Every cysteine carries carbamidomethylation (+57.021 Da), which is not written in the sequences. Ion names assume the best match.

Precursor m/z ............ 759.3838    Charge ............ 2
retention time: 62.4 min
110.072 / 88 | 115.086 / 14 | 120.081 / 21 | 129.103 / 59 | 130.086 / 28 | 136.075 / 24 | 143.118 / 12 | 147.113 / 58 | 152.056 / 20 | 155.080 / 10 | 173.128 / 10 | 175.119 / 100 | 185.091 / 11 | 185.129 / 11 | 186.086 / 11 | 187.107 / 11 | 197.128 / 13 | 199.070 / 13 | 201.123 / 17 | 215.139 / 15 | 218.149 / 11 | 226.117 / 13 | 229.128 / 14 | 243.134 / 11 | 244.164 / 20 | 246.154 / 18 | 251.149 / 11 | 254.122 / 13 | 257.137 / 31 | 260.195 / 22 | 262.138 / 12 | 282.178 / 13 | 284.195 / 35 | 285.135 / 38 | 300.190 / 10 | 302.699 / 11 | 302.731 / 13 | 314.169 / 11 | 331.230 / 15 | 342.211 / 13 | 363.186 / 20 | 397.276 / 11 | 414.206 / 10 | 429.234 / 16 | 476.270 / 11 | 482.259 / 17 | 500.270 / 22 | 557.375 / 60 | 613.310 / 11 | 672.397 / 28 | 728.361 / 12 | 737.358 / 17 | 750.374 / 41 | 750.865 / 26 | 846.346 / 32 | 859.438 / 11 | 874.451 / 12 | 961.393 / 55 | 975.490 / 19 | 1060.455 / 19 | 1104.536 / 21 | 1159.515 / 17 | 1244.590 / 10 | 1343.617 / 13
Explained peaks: {"y1 +R": 175.119, "y2 +A": 246.154, "y5 +VVI": 557.375, "y6 +D": 672.397, "y8 +SD": 874.451, "y9 +T": 975.490, "y10 +E": 1104.536, "b3 +[Acetyl]-TNR": 414.206, "b7": 846.346, "b8 +D": 961.393, "b9 +V": 1060.455, "b10 +V": 1159.515, "b12 +IA": 1343.617, "y2-17": 229.128, "y3-17": 342.211, "precursor-18^2": 750.374, "precursor-17^2": 750.865, "internal VIA": 284.195, "internal DVV": 314.169}
Sequence: [Acetyl]-TNRETSDDVVIAR
Chance of being right: 99%
Elemental formula: C61H104N20O25
Precursor error: +3.2 ppm
Bonds covered: 9 of 12
Protein match: Cytokinesis defective protein 7 (cyk-7, P34325)
Measured neutral mass: 1516.753 Da

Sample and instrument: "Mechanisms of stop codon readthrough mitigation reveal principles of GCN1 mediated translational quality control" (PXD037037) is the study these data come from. The study covers Caenorhabditis elegans and Homo sapiens. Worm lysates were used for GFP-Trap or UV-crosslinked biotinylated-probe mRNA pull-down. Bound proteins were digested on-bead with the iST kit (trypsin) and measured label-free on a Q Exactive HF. Cleavage enzyme: trypsin. Fragmentation: HCD; instrument: Q Exactive HF.